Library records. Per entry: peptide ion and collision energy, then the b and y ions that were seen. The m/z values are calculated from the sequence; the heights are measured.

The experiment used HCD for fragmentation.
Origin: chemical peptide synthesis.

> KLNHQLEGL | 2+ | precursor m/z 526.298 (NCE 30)
132.102 23 y1
189.123 39 y2
242.186 4 b2
311.177 16 b5 2+
318.166 14 y3
356.229 4 b3
367.719 28 b6 2+
431.250 3 y4
432.240 100 b7 2+
460.751 51 b8 2+
493.288 23 b4
559.309 6 y5
621.347 24 b5
696.367 7 y6
734.431 28 b6
810.410 9 y7
863.473 23 b7
920.495 11 b8
923.495 8 y8

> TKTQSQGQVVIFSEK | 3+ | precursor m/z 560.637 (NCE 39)
147.113 51 y1
230.150 32 b2
276.155 22 y2
331.198 6 b3
363.187 86 y3
366.188 6 b7 2+
430.217 2 b8 2+
459.256 8 b4
510.256 100 y4
546.288 7 b5
623.340 69 y5
674.347 8 b6
675.357 2 y12 2+
722.408 63 y6
731.368 11 b7
821.477 21 y7
859.427 22 b8
958.495 7 b9
1006.557 4 y9

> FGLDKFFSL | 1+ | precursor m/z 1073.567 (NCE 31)
205.097 18 b2
318.181 10 b3
433.208 63 b4
561.303 44 b5
641.366 20 y5
708.372 100 b6
756.393 9 y6
855.440 60 b7
942.472 20 b8

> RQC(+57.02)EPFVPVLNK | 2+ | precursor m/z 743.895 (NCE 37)
147.113 27 y1
261.156 63 y2
285.167 3 b2
374.240 33 y3
409.684 6 b6 2+
445.198 5 b3
459.219 10 b7 2+
473.308 3 y4
507.745 6 b8 2+
570.361 27 y5
574.240 47 b4
669.429 1 y6
671.293 7 b5
818.361 77 b6
917.430 100 b7
1014.483 3 b8
1113.551 28 b9
1226.635 9 b10
1340.678 5 b11

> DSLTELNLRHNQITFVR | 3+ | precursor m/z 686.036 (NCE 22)
175.119 6 y1
203.066 11 b2
316.150 8 b3
417.198 14 b4
439.248 3 y7 2+
507.778 9 y8 2+
522.303 8 y4
546.241 5 b5
585.828 12 y9 2+
590.309 8 b10 2+
635.388 8 y5
642.370 14 y10 2+
647.331 9 b11 2+
659.325 3 b6
699.392 37 y11 2+
711.360 12 b12 2+
755.934 43 y12 2+
763.446 3 y6
767.902 8 b13 2+
820.455 54 y13 2+
870.979 100 y14 2+
877.489 5 y7
891.960 3 b15 2+
927.521 18 y15 2+
941.495 5 b16 2+

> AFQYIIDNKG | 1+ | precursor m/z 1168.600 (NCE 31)
204.134 7 y2
219.113 14 b2
318.177 19 y3
347.171 100 b3
433.204 17 y4
510.235 90 b4
546.288 26 y5
623.319 37 b5
659.372 11 y6
736.403 9 b6
822.436 9 y7
851.430 2 b7
950.494 3 y8
1097.563 2 y9

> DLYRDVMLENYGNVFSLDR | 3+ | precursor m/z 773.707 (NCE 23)
490.262 40 y4
568.276 20 b9 2+
637.330 100 y5
706.829 40 b11 2+
736.399 80 y6
762.378 40 b6
841.896 60 b14 2+
850.442 20 y7
893.419 60 b7
907.463 80 y8
1006.503 40 b8
1135.545 40 b9
1249.588 20 b10

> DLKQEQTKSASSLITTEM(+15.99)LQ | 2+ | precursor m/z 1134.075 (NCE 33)
147.076 100 y1
260.160 63 y2
357.213 20 b3
407.196 49 y3
485.272 28 b4
614.314 37 b5
637.286 17 y5
708.870 23 b13 2+
738.334 15 y6
742.373 17 b6
843.421 34 b7
866.460 16 b16 2+
971.516 39 b8
1058.548 16 b9
1129.585 23 b10
1416.733 21 b13
1529.817 18 b14

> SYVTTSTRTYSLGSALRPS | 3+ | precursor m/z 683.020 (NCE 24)
106.050 3 y1
203.103 33 y2
251.103 56 b2
350.171 19 b3
359.204 3 y3
451.219 6 b4
472.288 11 y4
543.325 8 y5
580.783 3 b10 2+
624.299 6 b11 2+
630.357 19 y6
687.378 44 y7
704.881 11 y13 2+
709.352 3 b13 2+
748.397 36 y14 2+
798.921 33 y15 2+
800.462 3 y8
849.444 100 y16 2+
887.495 8 y9
898.979 72 y17 2+
922.979 14 b17 2+
997.495 8 b9
1160.558 3 b10
1247.590 3 b11

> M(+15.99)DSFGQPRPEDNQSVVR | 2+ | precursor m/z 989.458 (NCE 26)
175.119 9 y1
648.836 5 y11 2+
702.389 41 y6
817.416 5 y7
858.427 100 y15 2+
1043.512 9 y9
1276.526 14 b11

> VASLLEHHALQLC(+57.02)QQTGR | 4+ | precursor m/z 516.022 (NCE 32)
171.113 23 b2
175.119 9 y1
231.127 1 y4 2+
232.140 17 y2
258.145 6 b3
333.188 54 y3
371.229 3 b4
375.172 4 y6 2+
400.556 5 b11 3+
431.714 1 y7 2+
438.251 1 b12 3+
461.247 49 y4
479.759 18 b9 2+
484.313 1 b5
536.301 21 b10 2+
589.305 50 y5
600.330 100 b11 2+
610.649 1 b16 3+
656.333 2 y11 2+
656.872 21 b12 2+
724.862 2 y12 2+
736.888 4 b13 2+
749.336 16 y6
789.384 3 y13 2+
800.917 2 b14 2+
845.926 4 y14 2+
862.420 6 y7
887.473 3 b8
958.510 3 b9
990.479 2 y8
1071.595 7 b10
1199.653 2 b11
1312.737 1 b12

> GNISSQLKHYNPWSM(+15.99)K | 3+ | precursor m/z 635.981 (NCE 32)
147.113 8 y1
172.072 100 b2
284.133 3 y4 2+
285.156 14 b3
294.148 13 y2
332.660 6 y5 2+
372.188 5 b4
381.180 21 y3
471.213 1 y7 2+
483.262 2 b9 2+
539.742 8 y8 2+
564.793 2 b10 2+
567.260 6 y4
587.278 2 b6
603.790 7 y9 2+
621.815 7 b11 2+
660.332 5 y10 2+
664.312 37 y5
670.341 1 b12 2+
700.362 1 b7
724.361 5 y11 2+
763.381 1 b13 2+
767.877 24 y12 2+
778.355 11 y6
811.393 71 y13 2+
867.935 13 y14 2+
941.419 12 y7
1078.477 14 y8
1206.572 4 y9
1242.623 3 b11
1319.656 1 y10

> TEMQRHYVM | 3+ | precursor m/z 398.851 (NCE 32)
150.058 100 y1
231.098 36 b2
249.127 23 y2
392.182 38 b6 2+
417.208 9 y6 2+
473.714 10 b7 2+
482.728 13 y7 2+
646.298 43 b5
705.350 9 y5
783.357 59 b6
833.409 21 y6